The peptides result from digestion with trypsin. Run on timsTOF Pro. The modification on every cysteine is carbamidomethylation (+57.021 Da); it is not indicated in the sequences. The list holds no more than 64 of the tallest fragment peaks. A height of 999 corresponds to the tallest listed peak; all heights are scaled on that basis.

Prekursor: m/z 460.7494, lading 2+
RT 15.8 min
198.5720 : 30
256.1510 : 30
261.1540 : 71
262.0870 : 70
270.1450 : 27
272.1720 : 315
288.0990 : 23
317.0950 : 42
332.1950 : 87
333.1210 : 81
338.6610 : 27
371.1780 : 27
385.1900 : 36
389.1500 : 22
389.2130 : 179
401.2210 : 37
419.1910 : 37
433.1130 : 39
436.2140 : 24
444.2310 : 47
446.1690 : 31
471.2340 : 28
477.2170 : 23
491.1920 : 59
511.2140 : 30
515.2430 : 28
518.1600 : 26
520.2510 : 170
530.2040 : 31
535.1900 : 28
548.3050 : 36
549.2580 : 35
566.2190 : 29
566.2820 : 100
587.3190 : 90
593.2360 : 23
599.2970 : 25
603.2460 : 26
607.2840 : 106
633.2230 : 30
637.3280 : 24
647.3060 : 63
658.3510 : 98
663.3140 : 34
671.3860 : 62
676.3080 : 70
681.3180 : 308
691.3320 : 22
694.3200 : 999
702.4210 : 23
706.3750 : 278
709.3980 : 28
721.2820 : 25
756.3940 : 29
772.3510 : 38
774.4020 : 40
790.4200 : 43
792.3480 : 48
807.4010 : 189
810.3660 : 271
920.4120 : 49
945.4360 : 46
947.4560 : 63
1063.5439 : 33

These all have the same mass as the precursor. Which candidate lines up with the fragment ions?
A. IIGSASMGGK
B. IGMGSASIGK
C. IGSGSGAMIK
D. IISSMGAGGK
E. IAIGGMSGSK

D, i.e. IISSMGAGGK.

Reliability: 0.99
Fragment assignments:
* 261.1540 = y3
* 332.1950 = y4
* 338.6610 = y8-H2O²⁺
* 389.2130 = y5
* 419.1910 = int. ISSM
* 520.2510 = y6
* 607.2840 = y7
* 676.3080 = y8-H2O
* 694.3200 = y8
* 807.4010 = y9